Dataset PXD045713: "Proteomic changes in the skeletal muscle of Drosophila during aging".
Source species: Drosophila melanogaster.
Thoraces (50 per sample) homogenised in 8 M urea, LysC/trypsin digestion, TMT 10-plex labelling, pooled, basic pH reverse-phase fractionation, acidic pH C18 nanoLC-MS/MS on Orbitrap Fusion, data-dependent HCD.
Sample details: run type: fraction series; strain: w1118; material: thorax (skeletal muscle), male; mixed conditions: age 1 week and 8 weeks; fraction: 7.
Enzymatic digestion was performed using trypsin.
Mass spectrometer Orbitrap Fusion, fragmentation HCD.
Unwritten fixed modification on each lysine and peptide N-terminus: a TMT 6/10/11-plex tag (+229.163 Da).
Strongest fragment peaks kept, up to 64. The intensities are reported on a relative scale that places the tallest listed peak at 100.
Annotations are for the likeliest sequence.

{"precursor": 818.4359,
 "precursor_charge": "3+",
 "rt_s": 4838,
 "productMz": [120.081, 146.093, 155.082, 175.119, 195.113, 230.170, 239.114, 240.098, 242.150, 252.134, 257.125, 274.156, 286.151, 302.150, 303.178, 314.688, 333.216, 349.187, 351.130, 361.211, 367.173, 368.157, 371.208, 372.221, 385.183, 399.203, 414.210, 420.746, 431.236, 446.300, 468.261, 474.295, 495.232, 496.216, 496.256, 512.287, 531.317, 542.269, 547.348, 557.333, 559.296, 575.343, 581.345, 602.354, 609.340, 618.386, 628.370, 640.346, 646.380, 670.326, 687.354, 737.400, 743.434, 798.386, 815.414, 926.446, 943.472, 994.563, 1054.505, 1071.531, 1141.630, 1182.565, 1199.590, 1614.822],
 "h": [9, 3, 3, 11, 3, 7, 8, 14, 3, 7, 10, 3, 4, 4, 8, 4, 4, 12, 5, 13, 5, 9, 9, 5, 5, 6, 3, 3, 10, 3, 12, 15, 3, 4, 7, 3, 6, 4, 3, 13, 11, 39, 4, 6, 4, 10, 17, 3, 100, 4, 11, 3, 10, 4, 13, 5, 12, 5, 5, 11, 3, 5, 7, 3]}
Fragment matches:
y(1)+ +R: 175.119
y(2)+ +Q: 303.178
y(3)+ +Q: 431.236
y(4)+ +Q: 559.296
y(5)+ +Q: 687.354
y(6)+ +Q: 815.414
y(7)+ +Q: 943.472
y(8)+ +Q: 1071.531
y(9)+ +Q: 1199.590
b(1)+ +M: 361.211
b(2)+ +L: 474.295
b(3)+ +T: 575.343
b(4)+ +A: 646.380
b(5)+ +P: 743.434
b(8)+ +PPG: 994.563
b(9)+ +F: 1141.630
y(2)-NH3+: 286.151
y(3)-NH3+: 414.210
y(4)-NH3+: 542.269
y(5)-NH3+: 670.326
y(6)-NH3+: 798.386
y(7)-NH3+: 926.446
y(8)-NH3+: 1054.505
y(9)-NH3+: 1182.565
b(3)-H2O+: 557.333
b(4)-H2O+: 628.370
a(1)+: 333.216
a(2)+: 446.300
a(3)+: 547.348
a(4)+: 618.386
internal PG: 155.082
internal PP: 195.113
internal LQ: 242.150
internal PPG: 252.134
internal QQ: 257.125
internal PGF: 302.150
internal PPPG: 349.187
internal QQQ: 385.183
internal PPGF: 399.203
internal PPPGF: 496.256
internal PPGFL: 512.287
internal PPPGFL: 609.340
internal PPGFLQ: 640.346
imm(F): 120.081
whole tag: 230.170
Suggested sequence: MLTAPPPGFLQQQQQQQQR [0.99]
Mods: only the fixed ones
Chemical formula: C104[13C]4H174N31[15N]O31S
Monoisotopic mass: 2452.2848 Da
Error: +0.4 ppm
Explained intensity: 81%
Organism: Drosophila melanogaster
Observed mass: 2452.286 Da
Order not shown by the fragments: P6-G8